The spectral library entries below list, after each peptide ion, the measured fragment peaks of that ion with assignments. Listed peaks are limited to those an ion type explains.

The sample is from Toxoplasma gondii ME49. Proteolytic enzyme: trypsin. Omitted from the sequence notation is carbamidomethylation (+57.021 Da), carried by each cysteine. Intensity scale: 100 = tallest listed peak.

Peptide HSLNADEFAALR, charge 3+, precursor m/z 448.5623
430.278   100 y4
767.333   66 b7
577.346   66 y5
359.240   53 y3
638.290   48 b6
452.226   36 b4
523.263   33 b5
706.387   26 y6
175.119   19 y1
225.098   15 b2
914.401   10 b8
245.077   9 int. DE
749.324   9 b7-H2O
688.378   8 y6-H2O
289.176   7 y5^2+
271.176   6 y2-NH3
620.279   6 b6-H2O
821.416   6 y7
750.306   6 b7-NH3
739.338   5 a7
187.071   5 int. AD
342.217   5 y3-NH3
505.253   4 b5-H2O
621.264   4 b6-NH3
219.113   4 int. FA
495.267   4 a5
319.648   4 b6^2+
158.092   3 y1-NH3
226.616   3 b4^2+
191.118   3 int. FA-CO
215.642   3 y4^2+
896.392   3 b8-H2O
424.230   3 a4
434.215   2 b4-H2O
384.168   2 b7^2+
217.082   2 int. DE-CO
Match probability: 99%

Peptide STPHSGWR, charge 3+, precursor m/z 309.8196
370.185   100 y6^2+
505.252   59 y4
321.658   48 y5^2+
361.179   34 y6-H2O^2+
642.310   33 y5
235.119   27 int. PH
161.092   21 a2
312.653   15 y5-H2O^2+
418.219   14 y3
189.087   11 b2
181.097   11 int. TP-H2O
303.815   11 p-H2O^3+
175.119   10 y1
487.241   8 y4-H2O
207.124   6 int. PH-CO
411.703   5 y7-H2O^2+
624.299   4 y5-H2O
420.709   3 y7^2+
253.129   2 y4^2+
203.097   2 b4-H2O^2+
199.107   2 int. TP
344.172   2 y2-NH3
225.098   1 int. HS
244.124   1 y4-H2O^2+
158.092   1 y1-NH3
Match probability: 99%

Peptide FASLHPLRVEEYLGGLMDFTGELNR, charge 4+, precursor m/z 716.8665
835.438   100 b15^2+
588.310   73 y5
689.355   56 y6
891.980   56 b16^2+
1015.014   50 b18^2+
951.455   26 y8
778.417   26 b13^2+
531.291   16 y4
402.246   14 y3
556.287   14 b5
806.928   13 b14^2+
836.427   13 y7
721.874   12 b12^2+
528.293   10 a5
289.160   10 y2
957.502   8 b17^2+
345.182   7 y6^2+
1064.491   6 y9-H2O
228.134   6 int. LN
235.117   5 int. HP
759.720   5 b20^3+
Match probability: 99%

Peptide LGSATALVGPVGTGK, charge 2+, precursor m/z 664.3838
615.341   100 y7
714.414   60 y8
999.577   51 y11
898.537   42 y10
827.498   32 y9
1070.621   11 y12
258.145   11 b3
311.171   11 b4-H2O
204.134   10 y2
Match probability: 99%